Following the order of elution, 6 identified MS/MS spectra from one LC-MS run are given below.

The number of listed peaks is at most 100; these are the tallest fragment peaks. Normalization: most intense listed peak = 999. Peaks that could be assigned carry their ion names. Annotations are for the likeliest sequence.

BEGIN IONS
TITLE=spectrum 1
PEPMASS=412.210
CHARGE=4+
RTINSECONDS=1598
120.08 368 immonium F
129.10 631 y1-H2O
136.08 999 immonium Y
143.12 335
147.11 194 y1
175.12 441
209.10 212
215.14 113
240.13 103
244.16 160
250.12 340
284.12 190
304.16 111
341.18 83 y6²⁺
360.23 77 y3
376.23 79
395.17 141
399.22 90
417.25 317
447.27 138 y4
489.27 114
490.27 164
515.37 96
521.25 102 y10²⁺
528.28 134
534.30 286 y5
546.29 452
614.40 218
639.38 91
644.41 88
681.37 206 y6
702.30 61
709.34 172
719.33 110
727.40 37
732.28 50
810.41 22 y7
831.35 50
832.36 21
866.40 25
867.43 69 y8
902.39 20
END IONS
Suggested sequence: AKELYSSGEFSSGRK (high)
PTMs: none | Elemental formula: C71H112N20O25 | Protein's organism: Mus musculus

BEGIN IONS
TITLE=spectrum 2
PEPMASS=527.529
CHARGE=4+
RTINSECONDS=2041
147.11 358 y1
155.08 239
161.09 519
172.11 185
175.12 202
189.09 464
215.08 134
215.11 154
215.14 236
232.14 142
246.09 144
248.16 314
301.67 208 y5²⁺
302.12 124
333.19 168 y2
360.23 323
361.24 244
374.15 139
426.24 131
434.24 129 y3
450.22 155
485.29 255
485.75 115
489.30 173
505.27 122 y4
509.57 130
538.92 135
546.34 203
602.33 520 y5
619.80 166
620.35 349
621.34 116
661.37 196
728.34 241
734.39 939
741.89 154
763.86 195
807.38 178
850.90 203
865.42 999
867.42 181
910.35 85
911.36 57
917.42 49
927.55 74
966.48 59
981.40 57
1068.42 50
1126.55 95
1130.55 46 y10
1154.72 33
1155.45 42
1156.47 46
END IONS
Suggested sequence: QGLLDKHGKPTDNTPATWK (fairly high)
PTMs: none | Elemental formula: C93H147N27O29 | Protein's organism: Mus musculus

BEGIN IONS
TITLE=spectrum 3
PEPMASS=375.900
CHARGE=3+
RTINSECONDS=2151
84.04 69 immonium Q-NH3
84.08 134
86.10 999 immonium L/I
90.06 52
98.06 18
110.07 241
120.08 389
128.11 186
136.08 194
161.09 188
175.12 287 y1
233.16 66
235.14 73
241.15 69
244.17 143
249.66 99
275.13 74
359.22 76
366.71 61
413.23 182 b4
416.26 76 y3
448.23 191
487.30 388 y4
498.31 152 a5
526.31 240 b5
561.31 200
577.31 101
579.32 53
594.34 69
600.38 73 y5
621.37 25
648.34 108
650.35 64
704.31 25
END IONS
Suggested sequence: ARGQLLAQLR (high)
PTMs: none | Elemental formula: C48H88N18O13 | Protein's organism: Mus musculus

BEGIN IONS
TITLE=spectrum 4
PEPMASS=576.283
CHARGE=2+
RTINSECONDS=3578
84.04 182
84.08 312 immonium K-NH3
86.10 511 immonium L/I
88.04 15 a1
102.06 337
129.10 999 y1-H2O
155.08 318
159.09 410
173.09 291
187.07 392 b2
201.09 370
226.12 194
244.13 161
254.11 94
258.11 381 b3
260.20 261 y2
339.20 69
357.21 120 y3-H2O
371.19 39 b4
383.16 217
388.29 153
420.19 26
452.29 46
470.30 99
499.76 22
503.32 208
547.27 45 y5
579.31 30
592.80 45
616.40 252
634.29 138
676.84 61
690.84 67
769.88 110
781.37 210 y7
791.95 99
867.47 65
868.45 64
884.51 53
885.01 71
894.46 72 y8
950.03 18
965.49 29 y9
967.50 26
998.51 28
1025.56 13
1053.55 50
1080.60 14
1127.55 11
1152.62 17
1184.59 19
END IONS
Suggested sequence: DAALFSGDDLK (high)
PTMs: none | Elemental formula: C50H78N12O19 | Protein's organism: Mus musculus

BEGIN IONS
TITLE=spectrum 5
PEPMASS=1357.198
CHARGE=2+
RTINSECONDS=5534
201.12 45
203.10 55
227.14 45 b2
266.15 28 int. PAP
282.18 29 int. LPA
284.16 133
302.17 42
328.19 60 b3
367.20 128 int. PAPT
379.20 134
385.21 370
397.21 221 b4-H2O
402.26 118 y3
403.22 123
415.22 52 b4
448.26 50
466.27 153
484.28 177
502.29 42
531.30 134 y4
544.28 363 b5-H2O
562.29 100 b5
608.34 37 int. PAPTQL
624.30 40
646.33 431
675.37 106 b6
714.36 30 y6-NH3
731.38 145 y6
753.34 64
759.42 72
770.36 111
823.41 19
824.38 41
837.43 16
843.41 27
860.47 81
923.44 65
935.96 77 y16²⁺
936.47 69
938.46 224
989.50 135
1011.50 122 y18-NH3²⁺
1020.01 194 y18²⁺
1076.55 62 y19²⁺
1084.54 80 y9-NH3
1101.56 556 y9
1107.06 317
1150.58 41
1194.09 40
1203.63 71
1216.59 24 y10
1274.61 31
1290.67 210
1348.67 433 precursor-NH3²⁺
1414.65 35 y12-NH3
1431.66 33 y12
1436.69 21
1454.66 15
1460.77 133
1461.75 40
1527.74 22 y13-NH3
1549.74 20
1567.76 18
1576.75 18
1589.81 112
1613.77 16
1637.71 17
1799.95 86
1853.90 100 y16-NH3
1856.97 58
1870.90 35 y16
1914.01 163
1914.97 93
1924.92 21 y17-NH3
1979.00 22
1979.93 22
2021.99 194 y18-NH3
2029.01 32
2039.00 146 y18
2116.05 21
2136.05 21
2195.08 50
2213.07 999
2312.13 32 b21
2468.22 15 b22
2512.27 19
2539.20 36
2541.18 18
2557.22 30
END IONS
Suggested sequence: (ac)-ALTSFLPAPTQLSQDQLEAEERAR (high)
PTMs: acetylation on the N-terminus | Elemental formula: C117H189N33O41 | Protein's organism: Mus musculus
Probable co-eluting peptide: TTVTVPSDGGPIEAVSTIETLPSWTR, 2+, precursor 1357.69. Ions: b2 203.10, b3 302.17, b4 403.22, y5 646.33, y6 759.42, y7 860.47, y8 989.50, y10 1203.63, y11 1290.67, y13 1460.77, y14 1589.81, y16 1799.95, y17 1856.97, y19 2029.01, y20 2116.05, y24 2512.27

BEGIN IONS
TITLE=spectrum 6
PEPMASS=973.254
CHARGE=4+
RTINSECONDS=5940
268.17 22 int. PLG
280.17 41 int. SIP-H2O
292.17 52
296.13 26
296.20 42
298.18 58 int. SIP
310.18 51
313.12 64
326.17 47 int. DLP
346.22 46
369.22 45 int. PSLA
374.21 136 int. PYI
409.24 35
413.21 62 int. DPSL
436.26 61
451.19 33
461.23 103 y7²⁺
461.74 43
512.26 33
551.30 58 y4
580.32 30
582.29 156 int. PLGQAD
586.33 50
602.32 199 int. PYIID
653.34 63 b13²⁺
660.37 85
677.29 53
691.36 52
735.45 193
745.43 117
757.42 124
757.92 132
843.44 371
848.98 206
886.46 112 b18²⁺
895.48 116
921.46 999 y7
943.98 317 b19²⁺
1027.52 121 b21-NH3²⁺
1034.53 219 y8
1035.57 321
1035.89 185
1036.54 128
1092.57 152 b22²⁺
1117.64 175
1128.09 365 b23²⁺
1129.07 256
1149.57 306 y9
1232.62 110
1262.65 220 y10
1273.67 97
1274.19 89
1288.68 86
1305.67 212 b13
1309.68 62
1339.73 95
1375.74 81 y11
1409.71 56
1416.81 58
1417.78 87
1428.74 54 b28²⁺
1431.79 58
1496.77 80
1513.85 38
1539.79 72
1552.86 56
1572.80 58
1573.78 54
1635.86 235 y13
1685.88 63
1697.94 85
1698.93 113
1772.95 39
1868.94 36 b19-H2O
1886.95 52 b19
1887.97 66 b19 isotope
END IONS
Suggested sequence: GQHFGLGSLAHSIPLGQADPSLAPYIIDLPSWTQFR (fairly high)
PTMs: none | Elemental formula: C180H269N47O50 | Protein's organism: Mus musculus

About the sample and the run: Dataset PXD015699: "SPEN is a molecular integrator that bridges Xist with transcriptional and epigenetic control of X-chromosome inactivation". The sample is from Mus musculus. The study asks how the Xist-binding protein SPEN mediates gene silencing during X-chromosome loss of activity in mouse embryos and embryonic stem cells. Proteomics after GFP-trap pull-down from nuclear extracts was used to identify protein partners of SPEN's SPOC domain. Experimental condition: material: nuclear extract; extract: GFP-trap immunoprecipitate. Digestion protease: trypsin. Acquisition: HCD on Q Exactive HF-X.